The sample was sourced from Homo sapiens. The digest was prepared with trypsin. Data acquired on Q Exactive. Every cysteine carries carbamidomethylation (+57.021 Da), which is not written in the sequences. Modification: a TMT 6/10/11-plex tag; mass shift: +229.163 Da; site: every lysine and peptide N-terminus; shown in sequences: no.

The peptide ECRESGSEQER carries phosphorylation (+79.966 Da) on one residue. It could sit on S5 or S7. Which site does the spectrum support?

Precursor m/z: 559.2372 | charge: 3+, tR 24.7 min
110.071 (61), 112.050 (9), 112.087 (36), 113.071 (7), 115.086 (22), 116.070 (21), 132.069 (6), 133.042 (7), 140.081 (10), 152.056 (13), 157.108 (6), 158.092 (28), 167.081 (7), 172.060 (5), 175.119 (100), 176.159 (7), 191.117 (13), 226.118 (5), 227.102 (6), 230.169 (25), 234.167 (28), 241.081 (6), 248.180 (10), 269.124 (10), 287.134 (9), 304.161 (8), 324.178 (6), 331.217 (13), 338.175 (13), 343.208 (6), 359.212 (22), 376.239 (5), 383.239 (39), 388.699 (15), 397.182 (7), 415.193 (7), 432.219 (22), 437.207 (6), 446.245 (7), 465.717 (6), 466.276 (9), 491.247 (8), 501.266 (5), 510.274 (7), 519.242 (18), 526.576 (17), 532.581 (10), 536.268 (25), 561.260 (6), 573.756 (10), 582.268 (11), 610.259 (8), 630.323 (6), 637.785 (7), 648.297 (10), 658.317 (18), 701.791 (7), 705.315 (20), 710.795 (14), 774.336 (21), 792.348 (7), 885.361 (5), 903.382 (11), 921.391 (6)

Ion evidence (y5 at 648.297 and y6 at 705.315) fits S5, not S7. The site is S5, and the peptide is written ECRES(ph)GSEQER.

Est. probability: 99%
Annotation:
112.087 imm. R-NH3
133.042 imm. C(cam)
157.108 y1-H2O
158.092 y1-NH3
175.119 y1
230.169 intact tag
287.134 y2-NH3
304.161 y2
331.217 a1
338.175 b3^2
359.212 b1
415.193 y3-NH3
432.219 y3
437.207 b5-H3PO4^2
465.717 b6-H3PO4^2
491.247 a2
519.242 b2
526.576 prec-H3PO4^3
561.260 y4
573.756 b8-H3PO4^2
610.259 y10-H3PO4^2
637.785 b9-H3PO4^2
648.297 y5
658.317 b3-NH3
705.315 y6
774.336 y7-H3PO4
903.382 y8-H3PO4